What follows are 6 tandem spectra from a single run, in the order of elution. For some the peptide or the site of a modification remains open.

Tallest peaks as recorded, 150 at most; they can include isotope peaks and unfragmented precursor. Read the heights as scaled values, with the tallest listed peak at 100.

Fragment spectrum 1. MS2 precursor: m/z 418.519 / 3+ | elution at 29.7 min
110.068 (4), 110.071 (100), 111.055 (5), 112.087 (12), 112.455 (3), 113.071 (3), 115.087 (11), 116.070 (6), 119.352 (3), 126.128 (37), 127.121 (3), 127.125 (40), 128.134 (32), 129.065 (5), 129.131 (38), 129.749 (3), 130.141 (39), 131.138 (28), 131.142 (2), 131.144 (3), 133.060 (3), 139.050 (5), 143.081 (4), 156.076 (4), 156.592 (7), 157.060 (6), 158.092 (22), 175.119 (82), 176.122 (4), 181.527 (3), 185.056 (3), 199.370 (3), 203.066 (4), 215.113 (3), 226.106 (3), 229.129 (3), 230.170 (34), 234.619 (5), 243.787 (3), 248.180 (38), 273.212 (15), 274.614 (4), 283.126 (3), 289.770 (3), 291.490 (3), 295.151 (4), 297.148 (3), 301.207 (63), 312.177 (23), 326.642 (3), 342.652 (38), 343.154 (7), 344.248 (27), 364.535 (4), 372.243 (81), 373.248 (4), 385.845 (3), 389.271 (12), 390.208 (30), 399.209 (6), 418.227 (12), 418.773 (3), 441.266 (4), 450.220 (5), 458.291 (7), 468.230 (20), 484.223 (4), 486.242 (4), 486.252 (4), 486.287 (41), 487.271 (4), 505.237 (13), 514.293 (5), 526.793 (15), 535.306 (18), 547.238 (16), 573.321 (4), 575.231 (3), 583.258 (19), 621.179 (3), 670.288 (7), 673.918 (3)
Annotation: [(175.12, "y(1) +R"), (312.18, "y(2) +H"), (156.59, "y(2)^2+"), (399.21, "y(3) +S"), (301.21, "b(1) +(tmt)-A"), (372.24, "b(2) +A"), (486.29, "b(3) +N"), (573.32, "b(4) +S"), (158.09, "y(1)-17"), (295.15, "y(2)-17"), (468.23, "y(4)-98"), (234.62, "y(4)-98^2+"), (583.26, "y(5)-98"), (670.29, "y(6)-98"), (273.21, "a(1)"), (344.25, "a(2)"), (458.29, "a(3)"), (185.06, "internal-SD-18"), (203.07, "internal-SD"), (110.07, "Imm-H"), (112.09, "Imm-R-17"), (230.17, "tag ion"), (126.13, "reporter"), (127.12, "reporter"), (127.13, "reporter"), (128.13, "reporter"), (129.13, "reporter"), (130.14, "reporter"), (131.14, "reporter"), (131.14, "reporter"), (131.14, "reporter"), (176.12, "y(1) isotope"), (373.25, "b(2) isotope")]
Proposed peptide: (tmt)-AANSDS(ph)SHR, 0.98
Modified residues: a TMT 6/10/11-plex tag on the N-terminus and phosphorylation on S6
Monoisotopic mass: 1252.5400 Da
Protein: Phospholipid-transporting ATPase (CHLRE_12g536050v5, A0A2K3D566)

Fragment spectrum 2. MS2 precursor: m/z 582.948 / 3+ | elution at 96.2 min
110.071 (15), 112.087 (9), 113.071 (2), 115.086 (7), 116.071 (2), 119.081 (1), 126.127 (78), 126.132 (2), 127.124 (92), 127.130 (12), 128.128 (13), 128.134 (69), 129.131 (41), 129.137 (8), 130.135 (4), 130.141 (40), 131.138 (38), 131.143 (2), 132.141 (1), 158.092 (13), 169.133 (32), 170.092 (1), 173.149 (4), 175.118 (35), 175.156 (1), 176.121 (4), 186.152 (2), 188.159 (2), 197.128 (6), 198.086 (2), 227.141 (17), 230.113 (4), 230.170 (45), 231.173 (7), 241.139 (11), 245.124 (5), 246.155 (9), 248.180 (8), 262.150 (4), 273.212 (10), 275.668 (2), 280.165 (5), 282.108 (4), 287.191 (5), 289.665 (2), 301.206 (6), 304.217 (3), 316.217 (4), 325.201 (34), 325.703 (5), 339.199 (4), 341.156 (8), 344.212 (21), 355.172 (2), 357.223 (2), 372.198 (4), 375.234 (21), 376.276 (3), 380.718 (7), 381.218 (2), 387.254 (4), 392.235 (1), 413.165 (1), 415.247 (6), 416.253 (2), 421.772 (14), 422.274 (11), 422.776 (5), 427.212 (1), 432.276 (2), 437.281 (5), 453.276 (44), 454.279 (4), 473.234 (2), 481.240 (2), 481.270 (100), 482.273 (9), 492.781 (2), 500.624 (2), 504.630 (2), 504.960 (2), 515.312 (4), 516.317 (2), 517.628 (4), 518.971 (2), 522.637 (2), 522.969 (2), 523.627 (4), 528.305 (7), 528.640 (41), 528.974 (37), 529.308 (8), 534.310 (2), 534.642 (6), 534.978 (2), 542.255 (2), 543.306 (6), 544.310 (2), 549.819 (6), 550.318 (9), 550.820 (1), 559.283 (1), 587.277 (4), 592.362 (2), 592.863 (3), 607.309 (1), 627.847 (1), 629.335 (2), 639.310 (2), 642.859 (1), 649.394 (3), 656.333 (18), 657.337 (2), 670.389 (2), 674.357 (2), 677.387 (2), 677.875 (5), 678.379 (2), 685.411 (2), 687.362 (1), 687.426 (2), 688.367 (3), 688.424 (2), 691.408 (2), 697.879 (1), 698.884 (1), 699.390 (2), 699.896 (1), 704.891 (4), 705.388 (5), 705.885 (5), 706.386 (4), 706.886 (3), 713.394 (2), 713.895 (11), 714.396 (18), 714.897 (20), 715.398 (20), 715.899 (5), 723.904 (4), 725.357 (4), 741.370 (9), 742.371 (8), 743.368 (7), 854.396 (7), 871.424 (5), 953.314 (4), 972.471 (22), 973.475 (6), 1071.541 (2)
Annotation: [(175.12, "y(1) +R"), (262.15, "y(2) +S"), (375.23, "y(3) +L"), (287.19, "b(1) +(tmt)-G"), (344.21, "b(2) +G"), (481.27, "b(3) +H"), (241.14, "b(3)^2+"), (289.67, "b(4)^2+ +P"), (677.39, "b(5) +V"), (339.20, "b(5)^2+"), (158.09, "y(1)-17"), (245.12, "y(2)-17"), (357.22, "y(3)-18"), (473.23, "y(4)-17"), (559.28, "y(5)-18"), (656.33, "y(6)-18"), (871.42, "y(8)-98"), (972.47, "y(9)-98"), (1071.54, "y(10)-98"), (380.72, "b(6)-18^2+"), (316.22, "a(2)"), (453.28, "a(3)"), (649.39, "a(5)"), (169.13, "internal-PV-28"), (197.13, "internal-PV"), (230.11, "internal-TQ"), (110.07, "Imm-H"), (112.09, "Imm-R-17"), (230.17, "tag ion"), (126.13, "reporter"), (126.13, "reporter"), (127.12, "reporter"), (127.13, "reporter"), (128.13, "reporter"), (128.13, "reporter"), (129.13, "reporter"), (129.14, "reporter"), (130.14, "reporter"), (130.14, "reporter"), (131.14, "reporter"), (131.14, "reporter"), (132.14, "reporter isotope"), (176.12, "y(1) isotope"), (231.17, "tag ion isotope"), (381.22, "b(6)-18^2+ isotope"), (454.28, "a(3) isotope"), (482.27, "b(3) isotope"), (657.34, "y(6)-18 isotope"), (973.48, "y(9)-98 isotope")]
Proposed peptide: (tmt)-GGHPVTQS(ph)PSDLSR, 0.50; or (tmt)-GGHPVTQSPS(ph)DLSR, 0.30; or (tmt)-GGHPVT(ph)QSPSDLSR, 0.10
The peaks do not settle the modification site.
Protein: Voltage dependent calcium channel like 1 (CAV2, B9A0U9)

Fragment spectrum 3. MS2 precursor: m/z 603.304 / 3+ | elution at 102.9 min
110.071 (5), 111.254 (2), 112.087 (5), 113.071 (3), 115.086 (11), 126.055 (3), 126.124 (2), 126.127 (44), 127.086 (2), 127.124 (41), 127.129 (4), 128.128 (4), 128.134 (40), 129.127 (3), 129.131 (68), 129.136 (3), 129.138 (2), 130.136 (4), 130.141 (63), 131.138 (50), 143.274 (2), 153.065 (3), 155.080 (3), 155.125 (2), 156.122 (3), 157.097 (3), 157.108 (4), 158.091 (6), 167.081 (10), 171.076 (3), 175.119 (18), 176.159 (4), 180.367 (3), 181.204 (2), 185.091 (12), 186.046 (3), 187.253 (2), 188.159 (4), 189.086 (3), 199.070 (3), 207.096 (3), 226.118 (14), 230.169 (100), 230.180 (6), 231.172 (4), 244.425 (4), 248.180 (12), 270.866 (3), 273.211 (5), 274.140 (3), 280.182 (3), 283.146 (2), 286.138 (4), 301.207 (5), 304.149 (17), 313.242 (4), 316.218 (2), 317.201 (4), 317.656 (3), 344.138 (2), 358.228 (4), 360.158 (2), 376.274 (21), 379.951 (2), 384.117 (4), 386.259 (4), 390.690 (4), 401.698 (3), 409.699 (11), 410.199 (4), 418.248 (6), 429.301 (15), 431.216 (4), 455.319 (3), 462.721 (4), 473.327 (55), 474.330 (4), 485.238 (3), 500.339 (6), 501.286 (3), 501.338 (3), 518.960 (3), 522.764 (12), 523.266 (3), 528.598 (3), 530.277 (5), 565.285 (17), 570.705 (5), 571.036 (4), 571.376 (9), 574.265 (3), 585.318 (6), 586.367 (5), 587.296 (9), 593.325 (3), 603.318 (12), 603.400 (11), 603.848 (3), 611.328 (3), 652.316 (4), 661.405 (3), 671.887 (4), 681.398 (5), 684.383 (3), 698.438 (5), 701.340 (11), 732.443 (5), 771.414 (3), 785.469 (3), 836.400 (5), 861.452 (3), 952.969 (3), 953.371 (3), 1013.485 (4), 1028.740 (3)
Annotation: [(207.10, "y(2) +ST"), (304.15, "y(3) +P"), (661.41, "y(4) +K(tmt)"), (732.44, "y(5) +A"), (317.20, "b(1) +(tmt)-S"), (418.25, "b(2) +T"), (565.29, "b(3) +M(ox)"), (652.32, "b(4) +S"), (189.09, "y(2)-18"), (286.14, "y(3)-18"), (785.47, "y(6)-18"), (501.29, "b(3)-64"), (836.40, "b(6)-98"), (230.17, "tag ion"), (126.12, "reporter"), (126.13, "reporter"), (127.12, "reporter"), (127.13, "reporter"), (128.13, "reporter"), (128.13, "reporter"), (129.13, "reporter"), (129.13, "reporter"), (129.14, "reporter"), (129.14, "reporter"), (130.14, "reporter"), (130.14, "reporter"), (131.14, "reporter"), (231.17, "tag ion isotope")]
Proposed peptide: (tmt)-STM(ox)STT(ph)AAAK(tmt)PST, 0.50; or (tmt)-STM(ox)ST(ph)TAAAK(tmt)PST, 0.30; or (tmt)-STM(ox)S(ph)TTAAAK(tmt)PST, 0.10
The peaks do not settle the modification site.
Protein: Uncharacterized protein (CHLRE_14g617250v5, A8HNU2)

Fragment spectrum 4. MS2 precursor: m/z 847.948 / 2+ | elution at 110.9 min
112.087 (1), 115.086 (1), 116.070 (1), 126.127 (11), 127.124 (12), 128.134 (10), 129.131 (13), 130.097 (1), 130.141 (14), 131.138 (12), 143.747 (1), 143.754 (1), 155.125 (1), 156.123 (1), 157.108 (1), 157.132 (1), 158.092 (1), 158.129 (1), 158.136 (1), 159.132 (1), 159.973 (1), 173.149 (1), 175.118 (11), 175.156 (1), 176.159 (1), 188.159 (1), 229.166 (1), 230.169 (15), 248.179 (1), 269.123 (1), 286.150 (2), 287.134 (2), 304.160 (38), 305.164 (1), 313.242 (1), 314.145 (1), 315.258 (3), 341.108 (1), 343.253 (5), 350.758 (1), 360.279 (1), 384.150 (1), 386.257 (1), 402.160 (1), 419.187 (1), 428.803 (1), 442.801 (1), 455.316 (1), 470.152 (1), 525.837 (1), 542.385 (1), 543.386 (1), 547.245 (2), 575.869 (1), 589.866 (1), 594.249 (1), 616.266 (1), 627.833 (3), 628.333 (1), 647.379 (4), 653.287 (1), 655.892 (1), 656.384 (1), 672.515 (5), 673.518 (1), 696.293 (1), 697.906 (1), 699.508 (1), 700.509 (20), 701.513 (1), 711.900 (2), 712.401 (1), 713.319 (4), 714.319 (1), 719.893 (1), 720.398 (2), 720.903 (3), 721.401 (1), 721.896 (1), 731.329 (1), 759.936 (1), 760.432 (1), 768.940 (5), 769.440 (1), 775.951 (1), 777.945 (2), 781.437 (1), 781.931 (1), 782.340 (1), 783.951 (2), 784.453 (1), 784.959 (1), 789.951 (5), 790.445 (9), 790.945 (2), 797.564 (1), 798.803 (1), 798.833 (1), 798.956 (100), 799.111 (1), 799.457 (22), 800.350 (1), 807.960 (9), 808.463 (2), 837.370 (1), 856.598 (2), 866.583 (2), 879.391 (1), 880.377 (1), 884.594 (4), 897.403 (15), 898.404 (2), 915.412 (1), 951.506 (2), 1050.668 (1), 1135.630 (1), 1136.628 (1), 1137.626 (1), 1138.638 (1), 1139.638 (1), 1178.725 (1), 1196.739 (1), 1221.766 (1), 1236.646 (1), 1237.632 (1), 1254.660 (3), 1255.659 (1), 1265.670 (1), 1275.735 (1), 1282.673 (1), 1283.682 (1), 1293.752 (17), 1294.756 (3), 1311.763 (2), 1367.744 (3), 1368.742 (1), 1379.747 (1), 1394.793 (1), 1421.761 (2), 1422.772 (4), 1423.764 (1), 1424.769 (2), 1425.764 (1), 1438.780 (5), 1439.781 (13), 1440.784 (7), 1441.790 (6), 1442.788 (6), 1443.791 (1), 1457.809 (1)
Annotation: [(175.12, "y(1) +R"), (304.16, "y(2) +E"), (419.19, "y(3) +D"), (547.25, "y(4) +Q"), (343.25, "b(1) +(tmt)-L"), (700.51, "b(2) +K(tmt)"), (797.56, "b(3) +P"), (884.59, "b(4) +S"), (157.11, "y(1)-18"), (158.09, "y(1)-17"), (286.15, "y(2)-18"), (287.13, "y(2)-17"), (402.16, "y(3)-17"), (616.27, "y(5)-98"), (713.32, "y(6)-98"), (800.35, "y(7)-98"), (897.40, "y(8)-98"), (1254.66, "y(9)-98"), (627.83, "y(9)-98^2+"), (866.58, "b(4)-18"), (1050.67, "b(6)-98"), (525.84, "b(6)-98^2+"), (1178.73, "b(7)-98"), (589.87, "b(7)-98^2+"), (1293.75, "b(8)-98"), (647.38, "b(8)-98^2+"), (711.90, "b(9)-98^2+"), (315.26, "a(1)"), (672.52, "a(2)"), (856.60, "a(4)"), (798.96, "p-98^2+"), (455.32, "internal-K(tmt)P"), (112.09, "Imm-R-17"), (230.17, "tag ion"), (126.13, "reporter"), (127.12, "reporter"), (128.13, "reporter"), (129.13, "reporter"), (130.14, "reporter"), (131.14, "reporter"), (305.16, "y(2) isotope"), (628.33, "y(9)-98^2+ isotope"), (673.52, "a(2) isotope"), (701.51, "b(2) isotope"), (712.40, "b(9)-98^2+ isotope"), (714.32, "y(6)-98 isotope"), (799.46, "p-98^2+ isotope"), (898.40, "y(8)-98 isotope"), (1255.66, "y(9)-98 isotope"), (1294.76, "b(8)-98 isotope")]
Proposed peptide: (tmt)-LK(tmt)PSPS(ph)QDER, 0.98
Modified residues: a TMT 6/10/11-plex tag on the N-terminus, a TMT 6/10/11-plex tag on K2 and phosphorylation on S6
Monoisotopic mass: 1693.8806 Da
Protein: Uncharacterized protein (CHLRE_10g450450v5, A0A2K3DB52)

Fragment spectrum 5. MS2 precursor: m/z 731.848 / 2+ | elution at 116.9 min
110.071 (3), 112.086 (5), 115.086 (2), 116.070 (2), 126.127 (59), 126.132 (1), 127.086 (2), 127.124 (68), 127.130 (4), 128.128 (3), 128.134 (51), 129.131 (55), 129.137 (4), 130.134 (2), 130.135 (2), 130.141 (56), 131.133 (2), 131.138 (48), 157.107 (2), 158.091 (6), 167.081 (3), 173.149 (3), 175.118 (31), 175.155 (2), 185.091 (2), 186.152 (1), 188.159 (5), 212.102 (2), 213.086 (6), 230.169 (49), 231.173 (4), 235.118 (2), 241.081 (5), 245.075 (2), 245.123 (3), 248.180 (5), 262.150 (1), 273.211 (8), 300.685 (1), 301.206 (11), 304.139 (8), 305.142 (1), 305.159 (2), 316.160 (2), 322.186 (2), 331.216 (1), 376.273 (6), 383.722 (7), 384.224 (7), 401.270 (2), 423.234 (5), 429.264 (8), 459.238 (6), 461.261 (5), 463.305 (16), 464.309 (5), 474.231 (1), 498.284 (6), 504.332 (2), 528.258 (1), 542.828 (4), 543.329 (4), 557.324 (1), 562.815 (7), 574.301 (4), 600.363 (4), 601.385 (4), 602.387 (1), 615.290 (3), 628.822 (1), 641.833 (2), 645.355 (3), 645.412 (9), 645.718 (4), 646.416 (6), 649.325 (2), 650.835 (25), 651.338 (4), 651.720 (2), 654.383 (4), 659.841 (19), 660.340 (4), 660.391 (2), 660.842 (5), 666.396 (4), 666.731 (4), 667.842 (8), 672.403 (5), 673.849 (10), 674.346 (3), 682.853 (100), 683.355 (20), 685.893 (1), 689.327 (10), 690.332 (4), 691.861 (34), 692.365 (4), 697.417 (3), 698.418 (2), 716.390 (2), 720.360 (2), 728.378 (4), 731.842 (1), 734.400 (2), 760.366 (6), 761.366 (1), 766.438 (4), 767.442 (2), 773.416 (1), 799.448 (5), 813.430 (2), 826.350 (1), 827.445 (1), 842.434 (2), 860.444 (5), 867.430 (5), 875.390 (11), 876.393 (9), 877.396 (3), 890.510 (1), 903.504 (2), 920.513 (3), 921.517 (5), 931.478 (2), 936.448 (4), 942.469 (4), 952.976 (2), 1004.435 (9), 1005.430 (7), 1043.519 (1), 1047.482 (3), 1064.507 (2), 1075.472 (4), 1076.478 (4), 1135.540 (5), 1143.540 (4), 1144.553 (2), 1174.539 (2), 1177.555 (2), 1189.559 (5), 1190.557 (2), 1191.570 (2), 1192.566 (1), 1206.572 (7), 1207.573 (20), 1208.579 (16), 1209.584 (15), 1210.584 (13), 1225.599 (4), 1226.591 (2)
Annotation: [(175.12, "y(1) +R"), (262.15, "y(2) +S"), (649.33, "y(7)"), (720.36, "y(8) +A"), (867.43, "y(9) +F"), (301.21, "b(1) +(tmt)-A"), (429.26, "b(2) +Q"), (157.11, "y(1)-18"), (158.09, "y(1)-17"), (245.12, "y(2)-17"), (316.16, "y(3)-17"), (936.45, "y(10)-98"), (1064.51, "y(11)-98"), (498.28, "b(3)-98"), (645.36, "b(4)-98"), (716.39, "b(5)-98"), (860.44, "b(7)-98"), (931.48, "b(8)-98"), (273.21, "a(1)"), (401.27, "a(2)"), (682.85, "p-98^2+"), (731.84, "p^2+"), (112.09, "Imm-R-17"), (230.17, "tag ion"), (126.13, "reporter"), (126.13, "reporter"), (127.12, "reporter"), (127.13, "reporter"), (128.13, "reporter"), (128.13, "reporter"), (129.13, "reporter"), (129.14, "reporter"), (130.13, "reporter"), (130.14, "reporter"), (130.14, "reporter"), (131.13, "reporter"), (131.14, "reporter"), (231.17, "tag ion isotope"), (683.36, "p-98^2+ isotope")]
Proposed peptide: (tmt)-AQS(ph)FASGATASR, 0.99
Modified residues: a TMT 6/10/11-plex tag on the N-terminus and phosphorylation on S3
Monoisotopic mass: 1461.6816 Da
Protein: Uncharacterized protein (CHLRE_01g034500v5, A0A2K3E742)

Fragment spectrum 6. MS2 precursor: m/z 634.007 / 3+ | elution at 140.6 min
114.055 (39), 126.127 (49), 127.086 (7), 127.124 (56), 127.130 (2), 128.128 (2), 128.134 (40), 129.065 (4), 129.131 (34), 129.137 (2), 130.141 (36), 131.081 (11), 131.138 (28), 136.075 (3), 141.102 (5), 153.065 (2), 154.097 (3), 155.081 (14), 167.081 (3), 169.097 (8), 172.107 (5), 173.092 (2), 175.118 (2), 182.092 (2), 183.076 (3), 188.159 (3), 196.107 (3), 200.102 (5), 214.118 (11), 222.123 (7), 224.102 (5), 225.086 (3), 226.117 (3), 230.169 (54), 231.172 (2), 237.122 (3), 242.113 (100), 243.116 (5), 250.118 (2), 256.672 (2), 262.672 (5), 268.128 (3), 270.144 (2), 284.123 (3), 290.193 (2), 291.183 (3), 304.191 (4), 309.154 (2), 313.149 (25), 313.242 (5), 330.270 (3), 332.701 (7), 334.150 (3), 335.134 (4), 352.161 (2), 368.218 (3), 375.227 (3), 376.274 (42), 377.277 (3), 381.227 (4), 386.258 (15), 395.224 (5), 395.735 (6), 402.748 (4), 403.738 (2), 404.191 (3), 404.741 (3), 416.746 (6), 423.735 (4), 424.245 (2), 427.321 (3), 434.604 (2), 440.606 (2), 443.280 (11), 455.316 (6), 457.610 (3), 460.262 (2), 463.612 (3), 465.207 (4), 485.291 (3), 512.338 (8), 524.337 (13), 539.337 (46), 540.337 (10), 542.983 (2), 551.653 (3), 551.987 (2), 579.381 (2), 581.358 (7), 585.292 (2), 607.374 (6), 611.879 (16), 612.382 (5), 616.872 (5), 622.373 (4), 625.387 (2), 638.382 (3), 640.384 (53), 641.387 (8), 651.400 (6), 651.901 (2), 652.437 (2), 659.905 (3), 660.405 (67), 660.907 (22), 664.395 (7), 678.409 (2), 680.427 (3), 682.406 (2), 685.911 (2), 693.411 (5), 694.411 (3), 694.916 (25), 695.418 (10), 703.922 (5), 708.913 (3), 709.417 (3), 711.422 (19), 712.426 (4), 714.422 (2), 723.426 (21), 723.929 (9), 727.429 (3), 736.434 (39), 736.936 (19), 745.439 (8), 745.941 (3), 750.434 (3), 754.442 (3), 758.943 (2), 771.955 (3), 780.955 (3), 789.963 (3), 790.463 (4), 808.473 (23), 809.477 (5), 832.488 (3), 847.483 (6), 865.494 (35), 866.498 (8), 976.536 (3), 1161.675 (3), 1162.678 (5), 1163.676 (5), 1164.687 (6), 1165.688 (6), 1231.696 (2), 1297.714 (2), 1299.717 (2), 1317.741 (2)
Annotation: [(376.27, "y(1) +K(tmt)"), (539.34, "y(2) +Y"), (640.38, "y(3) +T"), (711.42, "y(4) +A"), (808.47, "y(5) +P"), (404.74, "y(5)^2+"), (865.49, "y(6) +G"), (611.88, "y(7)^2+ +K(tmt)"), (660.41, "y(8)^2+ +P"), (114.06, "b(1) +(ac)-A"), (242.11, "b(2) +Q"), (313.15, "b(3) +A"), (622.37, "y(3)-18"), (693.41, "y(4)-18"), (790.46, "y(5)-18"), (395.74, "y(5)-18^2+"), (847.48, "y(6)-18"), (424.25, "y(6)-18^2+"), (651.40, "y(8)-18^2+"), (694.92, "y(9)-98^2+"), (745.44, "y(10)-98^2+"), (780.96, "y(11)-98^2+"), (224.10, "b(2)-18"), (225.09, "b(2)-17"), (214.12, "a(2)"), (127.09, "internal-GP-28"), (141.10, "internal-PA-28"), (155.08, "internal-GP"), (169.10, "internal-PA"), (172.11, "internal-QA-28"), (173.09, "internal-AT"), (200.10, "internal-QA"), (226.12, "internal-GPA"), (270.14, "internal-PAT"), (427.32, "internal-PK(tmt)-28"), (455.32, "internal-PK(tmt)"), (512.34, "internal-PK(tmt)G"), (680.43, "internal-PK(tmt)GPA"), (136.08, "Imm-Y"), (230.17, "tag ion"), (126.13, "reporter"), (127.12, "reporter"), (127.13, "reporter"), (128.13, "reporter"), (128.13, "reporter"), (129.13, "reporter"), (129.14, "reporter"), (130.14, "reporter"), (131.14, "reporter"), (231.17, "tag ion isotope"), (243.12, "b(2) isotope"), (377.28, "y(1) isotope"), (540.34, "y(2) isotope"), (612.38, "y(7)^2+ isotope"), (641.39, "y(3) isotope"), (651.90, "y(8)-18^2+ isotope"), (660.91, "y(8)^2+ isotope"), (694.41, "y(4)-18 isotope"), (695.42, "y(9)-98^2+ isotope"), (712.43, "y(4) isotope"), (745.94, "y(10)-98^2+ isotope"), (809.48, "y(5) isotope"), (866.50, "y(6) isotope")]
Proposed peptide: (ac)-AQATS(ph)PK(tmt)GPATYK(tmt), 0.90; or (ac)-AQAT(ph)SPK(tmt)GPATYK(tmt), 0.05
The peaks do not settle the modification site.
Modified residues: acetylation on the N-terminus, phosphorylation on S5, a TMT 6/10/11-plex tag on K7 and a TMT 6/10/11-plex tag on K13
Monoisotopic mass: 1898.9909 Da
Protein: Uncharacterized protein (CHLRE_08g367550v5, A0A2K3DGZ5)

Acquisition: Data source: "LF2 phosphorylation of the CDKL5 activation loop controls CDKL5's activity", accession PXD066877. Sample organism: Chlamydomonas reinhardtii. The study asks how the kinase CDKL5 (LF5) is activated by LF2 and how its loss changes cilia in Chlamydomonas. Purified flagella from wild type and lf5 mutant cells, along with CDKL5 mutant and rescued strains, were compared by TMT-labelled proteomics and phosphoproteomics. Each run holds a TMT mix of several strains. Conditions of this sample: method: TMT 6-plex, Q Exactive Plus. Enzymatic digestion was performed using trypsin. The method of fragmentation was HCD.